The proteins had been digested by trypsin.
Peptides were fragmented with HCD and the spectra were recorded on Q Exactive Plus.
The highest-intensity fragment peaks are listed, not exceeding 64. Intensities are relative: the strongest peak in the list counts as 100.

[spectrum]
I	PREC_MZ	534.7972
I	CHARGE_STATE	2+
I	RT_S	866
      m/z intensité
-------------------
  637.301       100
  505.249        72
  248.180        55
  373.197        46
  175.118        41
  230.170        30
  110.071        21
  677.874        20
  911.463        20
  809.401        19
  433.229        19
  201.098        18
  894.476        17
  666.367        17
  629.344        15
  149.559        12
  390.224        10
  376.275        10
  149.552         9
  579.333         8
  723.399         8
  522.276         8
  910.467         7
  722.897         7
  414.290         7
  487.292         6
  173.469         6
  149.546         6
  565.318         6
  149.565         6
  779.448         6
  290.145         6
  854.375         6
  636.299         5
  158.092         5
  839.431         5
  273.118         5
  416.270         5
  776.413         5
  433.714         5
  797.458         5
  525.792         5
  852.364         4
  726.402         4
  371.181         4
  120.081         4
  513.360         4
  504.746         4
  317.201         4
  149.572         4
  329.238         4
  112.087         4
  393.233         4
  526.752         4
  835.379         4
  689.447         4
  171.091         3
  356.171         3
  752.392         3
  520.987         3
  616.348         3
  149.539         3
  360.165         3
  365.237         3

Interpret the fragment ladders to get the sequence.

Precursor (2+) at m/z 534.7972: neutral mass 1067.580 Da.

y series (read from the C-terminus; start 19.018, water plus a proton):
y1 175.118: +156.100 = R
y2 290.145: +115.027 = a gap consistent with D
y? 752.392: +462.247 = a gap, left open
Going from the last y ion to the whole peptide (MH+): 316.20 = S with the terminal +229.16

We read the b series from the N-terminus, starting from a proton (1.007):
b1 317.201: +316.194 = S with the terminal +229.16
b2 416.270: +99.069 = V
b3 579.333: +163.063 = Y
b4 666.367: +87.034 = S
b5 779.448: +113.081 = L/I
b6 894.476: +115.028 = a gap consistent with D
Last b ion to whole peptide (MH+, less water): 156.10 = R

That gives [TMT6plex]-SVYSL{115.028}R; these steps do not settle the rest. Leu and Ile weigh the same, so both are written L.

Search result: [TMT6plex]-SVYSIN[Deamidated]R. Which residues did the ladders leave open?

115.028: N[Deamidated], 115.027 by calculation
Calculated mass 1067.581 Da; observed 1067.580 Da.

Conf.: 99%
Assignments: 112.087: R-NH3 immonium | 158.092: y1-NH3 | 175.118: y1 | 230.170: cleaved tag | 273.118: y2-NH3 | 290.145: y2 | 317.201: b1 | 416.270: b2 | 525.792: precursor-H2O++ | 579.333: b3 | 636.299: y5-NH3 | 666.367: b4 | 752.392: y6 | 779.448: b5 | 894.476: b6